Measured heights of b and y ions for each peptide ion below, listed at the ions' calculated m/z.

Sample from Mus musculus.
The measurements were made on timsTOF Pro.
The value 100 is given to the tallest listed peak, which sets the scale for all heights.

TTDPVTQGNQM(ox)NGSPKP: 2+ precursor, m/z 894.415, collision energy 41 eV
318.130:69 "b3"
341.218:83 "y3"
415.182:38 "b4"
428.250:60 "y4"
485.272:36 "y5"
514.251:57 "b5"
599.315:53 "y6"
615.298:73 "b6"
743.357:73 "b7"
746.350:35 "y7"
800.378:46 "b8"
874.409:100 "y8"
914.421:54 "b9"
988.452:26 "y9"
1042.480:39 "b10"
1045.473:85 "y10"

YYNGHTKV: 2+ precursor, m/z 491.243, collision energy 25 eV
327.134:40 "b2"
347.229:21 "y3"
484.288:27 "y4"
541.309:31 "y5"
635.257:26 "b5"
655.352:100 "y6"
736.305:17 "b6"
818.416:49 "y7"
864.400:28 "b7"

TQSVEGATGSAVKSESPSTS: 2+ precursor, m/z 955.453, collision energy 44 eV
317.146:66 "b3"
391.182:83 "y4"
416.214:34 "b4"
478.214:68 "y5"
545.257:83 "b5"
602.278:77 "b6"
607.257:62 "y6"
673.315:49 "b7"
694.289:41 "y7"
774.363:34 "b8"
822.384:34 "y8"
831.384:47 "b9"
918.416:100 "b10"
989.453:8 "b11"
992.490:53 "y10"
1079.521:17 "y11"
1088.522:51 "b12"

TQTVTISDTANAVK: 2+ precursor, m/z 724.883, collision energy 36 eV
331.161:32 "b3"
430.230:40 "b4"
431.261:32 "y4"
531.277:25 "b5"
603.346:22 "y6"
644.361:28 "b6"
718.373:27 "y7"
731.393:7 "b7"
805.405:38 "y8"
918.489:39 "y9"
1019.537:100 "y10"